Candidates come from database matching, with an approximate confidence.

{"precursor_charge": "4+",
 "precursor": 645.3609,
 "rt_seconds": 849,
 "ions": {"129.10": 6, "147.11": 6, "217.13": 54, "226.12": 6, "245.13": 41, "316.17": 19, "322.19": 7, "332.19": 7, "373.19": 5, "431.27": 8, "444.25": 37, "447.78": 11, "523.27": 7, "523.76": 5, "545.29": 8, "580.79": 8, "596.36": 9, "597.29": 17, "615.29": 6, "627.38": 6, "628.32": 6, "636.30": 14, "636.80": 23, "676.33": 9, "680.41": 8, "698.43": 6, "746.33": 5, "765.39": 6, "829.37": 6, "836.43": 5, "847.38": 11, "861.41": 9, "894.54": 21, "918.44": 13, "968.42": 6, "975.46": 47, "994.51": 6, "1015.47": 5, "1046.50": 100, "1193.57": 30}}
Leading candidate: KPDANAPAATGPQPAPTVPVAPTGPKK (confidence 0.90)
Modifications: none | Elemental formula: C115H188N32O35 | Bonds covered: 9 of 26 | Protein: Uncharacterized protein (C3Y92_03060, A0A4P6HIP5) | Observed mass: 2577.414 Da
Ion assignments:
- 129.10: y1-H2O+
- 147.11: y1+
- 447.78: y9++
- 596.36: y12++
- 627.38: y6+
- 676.33: b7-H2O+
- 680.41: y14++
- 698.43: y7+
- 765.39: b8+
- 836.43: b9+
- 894.54: y9+
- 994.51: b11+

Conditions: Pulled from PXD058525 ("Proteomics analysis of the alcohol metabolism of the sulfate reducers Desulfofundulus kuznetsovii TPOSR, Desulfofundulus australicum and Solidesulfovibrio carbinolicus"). Label-free proteomics of sulfate-reducing bacteria grown on different alcohols as electron donors, with lactate as a non-alcohol control, to identify the alcohol dehydrogenases and aldehyde oxidoreductases used. Desulfofundulus kuznetsovii TPOSR was grown on methanol, ethanol, propanediols, butanol, pentanol and heptanol, with and without cobalt and vitamin B12. Desulfofundulus australicum and Solidesulfovibrio carbinolicus were grown on methanol, ethanol and lactate, in biological triplicates. Conditions of this sample: material: cells; genotype: wild type; treatment: electron donor: ethanol; dose: 20 mM; medium: sulfate basal medium with cobalt and vitamin B12; time: mid-exponential phase. The protease here was trypsin. Fragmentation: HCD; instrument: Orbitrap Exploris 480.